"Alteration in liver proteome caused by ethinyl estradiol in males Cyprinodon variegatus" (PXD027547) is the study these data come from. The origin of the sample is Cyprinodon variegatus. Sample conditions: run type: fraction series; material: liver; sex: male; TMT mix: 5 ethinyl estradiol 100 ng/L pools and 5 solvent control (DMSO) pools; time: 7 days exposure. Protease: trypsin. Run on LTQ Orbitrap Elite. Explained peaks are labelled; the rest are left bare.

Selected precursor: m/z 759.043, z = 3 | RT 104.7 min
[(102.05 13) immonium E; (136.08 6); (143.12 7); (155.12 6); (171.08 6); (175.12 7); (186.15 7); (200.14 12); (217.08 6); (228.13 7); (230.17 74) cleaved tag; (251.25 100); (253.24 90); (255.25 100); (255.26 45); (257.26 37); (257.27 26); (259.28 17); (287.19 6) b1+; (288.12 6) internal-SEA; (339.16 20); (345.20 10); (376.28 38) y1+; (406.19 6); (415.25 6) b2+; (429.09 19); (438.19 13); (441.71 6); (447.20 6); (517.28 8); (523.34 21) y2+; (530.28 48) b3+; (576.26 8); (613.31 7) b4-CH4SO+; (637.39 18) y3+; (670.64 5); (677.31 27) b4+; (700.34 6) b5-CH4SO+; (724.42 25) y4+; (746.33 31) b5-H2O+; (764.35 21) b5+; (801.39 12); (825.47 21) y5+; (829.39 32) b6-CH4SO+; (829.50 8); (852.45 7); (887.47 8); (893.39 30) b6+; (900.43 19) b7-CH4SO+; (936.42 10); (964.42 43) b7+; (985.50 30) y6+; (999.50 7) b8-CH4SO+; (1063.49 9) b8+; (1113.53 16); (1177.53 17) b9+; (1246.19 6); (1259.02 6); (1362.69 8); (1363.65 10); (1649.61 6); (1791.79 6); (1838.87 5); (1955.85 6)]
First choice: (tmt)-GQDM(ox)SEAVNIC(cam)TSNFK(tmt) - firm
Mods: a TMT 6/10/11-plex tag on the N-terminus, oxidation on M4, carbamidomethylation on C11 and a TMT 6/10/11-plex tag on K16 | Chemical formula: C89[13C]8H157N23[15N]2O33S2 | Monoisotopic mass: 2274.1026 Da | Matched intensity: 45% | Cleavages seen: 15 of 15 | Residues the ladder does not order: none